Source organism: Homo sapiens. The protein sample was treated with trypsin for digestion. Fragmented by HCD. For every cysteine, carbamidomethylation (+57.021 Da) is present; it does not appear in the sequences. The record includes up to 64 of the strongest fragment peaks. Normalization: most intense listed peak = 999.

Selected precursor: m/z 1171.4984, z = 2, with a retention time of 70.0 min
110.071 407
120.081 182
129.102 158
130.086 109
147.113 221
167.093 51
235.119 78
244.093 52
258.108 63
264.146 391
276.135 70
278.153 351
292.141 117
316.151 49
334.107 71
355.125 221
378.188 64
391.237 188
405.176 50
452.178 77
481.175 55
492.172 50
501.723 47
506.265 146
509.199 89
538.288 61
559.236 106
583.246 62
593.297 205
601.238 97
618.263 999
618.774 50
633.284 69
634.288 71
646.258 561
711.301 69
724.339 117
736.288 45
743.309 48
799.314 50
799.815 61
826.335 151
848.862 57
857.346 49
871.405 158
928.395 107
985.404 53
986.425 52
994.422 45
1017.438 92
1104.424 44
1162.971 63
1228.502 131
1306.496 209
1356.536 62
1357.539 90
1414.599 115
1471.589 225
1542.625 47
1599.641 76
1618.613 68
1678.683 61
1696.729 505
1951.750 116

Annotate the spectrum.
147.113 is y1 +K, 278.153 is y2 +M, 391.237 is y3 +L, 506.265 is y4 +D, 593.297 is y5 +S, 724.339 is y6 +M, 871.405 is y7 +F, 986.425 is y8 +D, 1414.599 is y13, 1696.729 is y17, 848.862 is y17²⁺, 994.422 is y20²⁺ +PGH, 355.125 is b3 +(-17.03)-QEN, 452.178 is b4 +P, 509.199 is b5 +G, 646.258 is b6 +H, 743.309 is b7 +P, 857.346 is b9 +GG, 928.395 is b10 +A, 985.404 is b11 +G, 1228.502 is b14 +GGE, 1471.589 is b16 +QD, 736.288 is b16²⁺, 1951.750 is b20, 129.102 is y1-H2O, 130.086 is y1-NH3, 492.172 is b5-NH3, 618.263 is a6, 1162.971 is prec-NH3²⁺, 235.119 is int HP, 244.093 is int EN, 258.108 is int EQ, 292.141 is int PGH, 316.151 is int SDL, 334.107 is int MSD, 481.175 is int DFMS, 110.071 is H immonium, 120.081 is F immonium

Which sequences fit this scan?
(-17.03)-QENPGHPGGAGGGEQDFMSDLMK - 0.99